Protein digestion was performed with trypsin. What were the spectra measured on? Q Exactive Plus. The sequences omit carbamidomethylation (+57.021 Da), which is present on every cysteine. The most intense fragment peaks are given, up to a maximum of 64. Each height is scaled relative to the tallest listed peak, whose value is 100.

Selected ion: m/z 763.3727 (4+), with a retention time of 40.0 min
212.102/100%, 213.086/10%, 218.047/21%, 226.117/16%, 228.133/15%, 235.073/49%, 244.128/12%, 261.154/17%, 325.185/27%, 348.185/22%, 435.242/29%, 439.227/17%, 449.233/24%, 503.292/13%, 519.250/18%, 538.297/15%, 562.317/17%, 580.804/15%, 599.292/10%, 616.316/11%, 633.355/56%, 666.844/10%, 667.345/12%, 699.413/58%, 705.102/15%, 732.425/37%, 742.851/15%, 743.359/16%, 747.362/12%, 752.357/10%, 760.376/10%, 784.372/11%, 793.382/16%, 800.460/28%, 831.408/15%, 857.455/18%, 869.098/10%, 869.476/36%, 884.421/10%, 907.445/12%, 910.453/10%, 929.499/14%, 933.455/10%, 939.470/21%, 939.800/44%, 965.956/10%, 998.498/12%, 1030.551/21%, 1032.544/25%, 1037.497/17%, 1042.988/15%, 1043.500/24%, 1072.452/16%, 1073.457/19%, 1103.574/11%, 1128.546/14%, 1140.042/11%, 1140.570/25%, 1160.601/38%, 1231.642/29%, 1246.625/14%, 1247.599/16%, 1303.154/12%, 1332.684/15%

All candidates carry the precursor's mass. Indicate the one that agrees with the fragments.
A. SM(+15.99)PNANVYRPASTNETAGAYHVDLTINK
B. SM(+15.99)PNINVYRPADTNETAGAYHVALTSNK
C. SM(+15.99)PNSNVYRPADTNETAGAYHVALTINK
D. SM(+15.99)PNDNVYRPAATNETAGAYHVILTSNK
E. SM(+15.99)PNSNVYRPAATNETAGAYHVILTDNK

B. Number of matched b and y ions: 5 for A, 25 for B, 5 for C, 8 for D and 5 for E.

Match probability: 0.99
Interpreted peaks:
ion	m/z
PN internal	212.102
NI internal	228.133
b2	235.073
y2-NH3	244.128
y2	261.154
PNI internal	325.185
y3	348.185
y8++	435.242
PNIN internal	439.227
y4	449.233
PNINV internal	538.297
y5	562.317
y11++	580.804
y12++	616.316
y6	633.355
y13++	666.844
y13++ isotope	667.345
y7	732.425
y21+++	760.376
y22+++	793.382
y23+++	831.408
y24+++	869.098
y8	869.476
y26+++	939.470
y26+++ isotope	939.800
y9	1032.544
y10	1103.574
y21++	1140.042
y11	1160.601
y12	1231.642
y23++	1246.625
y24++	1303.154
y13	1332.684